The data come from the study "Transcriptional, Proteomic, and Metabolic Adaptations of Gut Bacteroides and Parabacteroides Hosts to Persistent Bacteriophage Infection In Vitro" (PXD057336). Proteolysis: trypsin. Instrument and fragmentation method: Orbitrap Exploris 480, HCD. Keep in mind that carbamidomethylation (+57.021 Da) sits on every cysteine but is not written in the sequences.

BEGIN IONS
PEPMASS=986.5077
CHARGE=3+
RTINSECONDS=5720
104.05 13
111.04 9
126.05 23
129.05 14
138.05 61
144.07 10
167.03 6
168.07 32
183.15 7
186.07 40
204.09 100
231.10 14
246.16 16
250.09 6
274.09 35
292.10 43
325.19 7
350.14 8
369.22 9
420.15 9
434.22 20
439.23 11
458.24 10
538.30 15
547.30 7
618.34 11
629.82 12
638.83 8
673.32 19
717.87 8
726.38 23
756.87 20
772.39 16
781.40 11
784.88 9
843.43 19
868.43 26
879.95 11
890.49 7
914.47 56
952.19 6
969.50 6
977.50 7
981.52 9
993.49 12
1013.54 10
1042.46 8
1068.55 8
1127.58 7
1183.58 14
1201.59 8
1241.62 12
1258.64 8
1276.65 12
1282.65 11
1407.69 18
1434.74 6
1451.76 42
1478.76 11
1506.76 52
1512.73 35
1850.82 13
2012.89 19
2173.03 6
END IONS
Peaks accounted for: y2 +AR 246.16; y4 +PD 458.24; y6 +NT 673.32; y7 +V 772.39; y8 +A 843.43; y9 +A 914.47; y10 +V 1013.54; y11 +N 1127.58; y12 +N 1241.62; y14 +PI 1451.76; y14++ 726.38; b12 1276.65; b12++ 638.83; b13 +M 1407.69; b14 +V 1506.76; y14-NH3 1434.74; y14-NH3++ 717.87; y21-H2O 2173.03; b12-H2O 1258.64; b12-H2O++ 629.82; a14 1478.76; internal-PIN 325.19; internal-PINN 439.23; internal-PINNV 538.30; imm M 104.05
Potential peptides: {"LLDGIRVDSYGSMVPINNVAAVNTPDAR": 0.90}
Mods: none
Calculated monoisotopic mass: 2956.5077 Da
Explained intensity: 37%
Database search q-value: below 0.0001
Protein: Ribosome-recycling factor (frr, A0A139LQM8)
Residues: 38-65
Species: Bacteroides intestinalis
Neutral mass: 2956.501 Da
Order taken from the database: L1-S12, P15-I16, N23-T24, P25-D26, A27-R28